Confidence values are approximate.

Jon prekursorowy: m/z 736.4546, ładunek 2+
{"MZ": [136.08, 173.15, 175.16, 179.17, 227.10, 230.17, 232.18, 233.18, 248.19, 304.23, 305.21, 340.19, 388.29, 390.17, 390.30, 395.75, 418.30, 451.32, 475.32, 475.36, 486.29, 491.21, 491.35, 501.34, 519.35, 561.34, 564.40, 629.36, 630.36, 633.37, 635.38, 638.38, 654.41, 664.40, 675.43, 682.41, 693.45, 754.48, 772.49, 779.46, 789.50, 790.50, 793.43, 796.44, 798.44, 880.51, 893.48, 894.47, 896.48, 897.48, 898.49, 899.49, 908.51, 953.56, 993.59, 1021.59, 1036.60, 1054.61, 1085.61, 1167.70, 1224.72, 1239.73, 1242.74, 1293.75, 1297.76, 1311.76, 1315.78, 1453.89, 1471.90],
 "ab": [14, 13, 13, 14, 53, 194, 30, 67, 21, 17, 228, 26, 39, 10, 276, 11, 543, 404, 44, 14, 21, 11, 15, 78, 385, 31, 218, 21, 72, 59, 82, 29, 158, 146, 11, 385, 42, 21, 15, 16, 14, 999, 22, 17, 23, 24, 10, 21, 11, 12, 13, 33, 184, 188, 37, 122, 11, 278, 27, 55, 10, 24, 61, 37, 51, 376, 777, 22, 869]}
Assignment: [TMTpro]-ITYPEIK[TMTpro]
Certainty: firm, 99%
Molecular formula: C57[13C]14H116N10[15N]4O18
Monoisotopic mass: 1470.8943 Da
Bond coverage: 6 of 6
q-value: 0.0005
Protein: Titin (TTN, A0A9F5I8Y1)
Position in protein: 32162-32168
Species: Python bivittatus
Stretches of unproven order: none
Annotated peaks:
immonium Y 136.08
int(PE) 227.10
whole tag 305.21
int(PEI) 340.19
int(YPE) 390.17
a1 390.30
y4++ 395.75
b1 418.30
y1 451.32
int(TYPE) 491.21
a2 491.35
b2-H2O 501.34
b2 519.35
y2 564.40
a3 654.41
b3-H2O 664.40
y3-H2O 675.43
b3 682.41
y3 693.45
y4-H2O 772.49
b4 779.46
y4 790.50
a5 880.51
b5 908.51
y5 953.56
a6 993.59
b6 1021.59
y6-H2O 1036.60
y6 1054.61
precursor 1471.90

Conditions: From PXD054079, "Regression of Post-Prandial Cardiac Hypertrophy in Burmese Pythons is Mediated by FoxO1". Sampled organism(s): Python bivittatus. The study asks how post-prandial cardiac hypertrophy in Burmese pythons regresses during fasting after a meal. Python ventricular tissue from several feeding timepoints (2 pythons per timepoint, 2 preparations per ventricle) was profiled by TMT-based proteomics alongside transcriptomics, and FoxO1 function was tested in cultured cardiomyocytes treated with post-fed python plasma. Experimental condition: material: heart ventricle tissue; mixed: pooled feeding timepoints (TMT multiplex). Enzyme: trypsin. Tandem mass spectra were obtained on Q Exactive HF-X. Charge deconvolution was applied to those fragments whose charge was readable.